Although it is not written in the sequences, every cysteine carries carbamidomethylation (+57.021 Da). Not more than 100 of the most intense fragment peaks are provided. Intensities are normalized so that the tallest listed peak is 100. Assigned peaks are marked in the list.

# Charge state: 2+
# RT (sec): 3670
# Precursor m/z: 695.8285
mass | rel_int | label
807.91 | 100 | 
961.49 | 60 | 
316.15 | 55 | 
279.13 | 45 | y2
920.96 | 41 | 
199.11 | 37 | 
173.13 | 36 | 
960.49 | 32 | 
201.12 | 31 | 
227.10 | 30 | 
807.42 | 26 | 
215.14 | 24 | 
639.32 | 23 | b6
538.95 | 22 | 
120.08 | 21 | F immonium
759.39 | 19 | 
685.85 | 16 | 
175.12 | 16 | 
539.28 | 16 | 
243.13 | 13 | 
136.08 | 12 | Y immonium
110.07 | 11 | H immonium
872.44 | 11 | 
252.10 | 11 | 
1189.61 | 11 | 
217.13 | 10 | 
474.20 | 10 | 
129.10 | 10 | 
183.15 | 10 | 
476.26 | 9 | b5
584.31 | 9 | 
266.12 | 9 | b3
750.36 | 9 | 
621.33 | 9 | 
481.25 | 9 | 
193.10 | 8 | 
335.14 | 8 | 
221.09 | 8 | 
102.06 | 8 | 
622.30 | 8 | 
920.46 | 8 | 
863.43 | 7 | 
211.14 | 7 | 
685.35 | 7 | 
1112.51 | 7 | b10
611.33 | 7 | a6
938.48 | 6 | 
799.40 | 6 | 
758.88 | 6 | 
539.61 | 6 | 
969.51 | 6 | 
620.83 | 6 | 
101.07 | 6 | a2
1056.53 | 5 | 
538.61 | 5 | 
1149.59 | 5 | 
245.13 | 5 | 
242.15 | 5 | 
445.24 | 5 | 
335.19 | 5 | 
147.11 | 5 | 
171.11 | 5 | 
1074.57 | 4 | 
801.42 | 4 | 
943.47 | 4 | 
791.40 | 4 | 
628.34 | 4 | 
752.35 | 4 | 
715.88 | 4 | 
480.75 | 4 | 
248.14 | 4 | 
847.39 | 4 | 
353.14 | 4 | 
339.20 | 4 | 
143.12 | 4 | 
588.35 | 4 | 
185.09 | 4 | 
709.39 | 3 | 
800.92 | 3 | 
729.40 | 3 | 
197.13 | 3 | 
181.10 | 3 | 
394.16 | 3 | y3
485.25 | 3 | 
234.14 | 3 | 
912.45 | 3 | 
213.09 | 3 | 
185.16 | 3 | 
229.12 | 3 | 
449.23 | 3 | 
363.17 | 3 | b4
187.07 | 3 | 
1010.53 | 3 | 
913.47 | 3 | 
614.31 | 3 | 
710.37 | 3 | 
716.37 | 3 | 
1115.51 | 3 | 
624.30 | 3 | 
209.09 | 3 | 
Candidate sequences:
* AGHPLYPFNDPY 0.55
Precursor neutral mass: 1389.642 Da

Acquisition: The sample comes from Homo sapiens. Sample details: material: medulla oblongata; clinical group: normal. The proteins underwent trypsin digestion. Data were collected with HCD fragmentation on Q Exactive HF.